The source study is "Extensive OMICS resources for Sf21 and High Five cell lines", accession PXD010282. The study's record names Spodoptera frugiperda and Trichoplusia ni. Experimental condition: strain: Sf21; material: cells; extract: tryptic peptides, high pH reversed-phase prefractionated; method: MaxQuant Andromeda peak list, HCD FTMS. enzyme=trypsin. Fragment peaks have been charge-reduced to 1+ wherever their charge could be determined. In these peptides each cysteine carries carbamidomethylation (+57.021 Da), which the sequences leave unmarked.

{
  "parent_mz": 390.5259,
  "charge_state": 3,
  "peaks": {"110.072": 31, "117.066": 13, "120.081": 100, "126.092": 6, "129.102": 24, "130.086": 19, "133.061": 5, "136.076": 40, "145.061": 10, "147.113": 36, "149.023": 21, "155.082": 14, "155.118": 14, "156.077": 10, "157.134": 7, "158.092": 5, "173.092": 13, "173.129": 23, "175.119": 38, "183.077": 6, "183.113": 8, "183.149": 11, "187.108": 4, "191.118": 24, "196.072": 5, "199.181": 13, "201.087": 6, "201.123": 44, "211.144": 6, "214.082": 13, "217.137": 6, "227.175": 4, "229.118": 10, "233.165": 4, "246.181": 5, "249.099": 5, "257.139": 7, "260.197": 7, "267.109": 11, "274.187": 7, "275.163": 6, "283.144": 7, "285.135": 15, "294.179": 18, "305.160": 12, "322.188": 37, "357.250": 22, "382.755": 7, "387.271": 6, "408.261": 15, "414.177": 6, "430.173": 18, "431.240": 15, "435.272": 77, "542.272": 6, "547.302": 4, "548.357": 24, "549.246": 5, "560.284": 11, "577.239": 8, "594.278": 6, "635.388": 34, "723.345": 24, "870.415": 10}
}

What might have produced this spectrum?
VEAFYEHFK, firm

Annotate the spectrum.
110.072 imm. H
120.081 imm. F
129.102 y1-H2O
130.086 y1-NH3
136.076 imm. Y
147.113 y1
201.123 a2
229.118 b2
294.179 y2
414.177 internal EHF
430.173 internal YEH
431.240 y3
542.272 y4-H2O
560.284 y4
577.239 internal FYEH
723.345 y5
870.415 y6

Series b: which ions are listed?
b2.

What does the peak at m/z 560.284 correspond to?
Peak m/z 560.284 -> y4: the last 4 residues (EHFK), charge 1+.

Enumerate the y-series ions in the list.
y1, y2, y3, y4, y5 and y6.

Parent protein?
SFRICE_013970 (SFRICE_013970, A0A2H1V4K5, Spodoptera frugiperda), residues 127 to 135 (other genes whose proteins hold it: 4).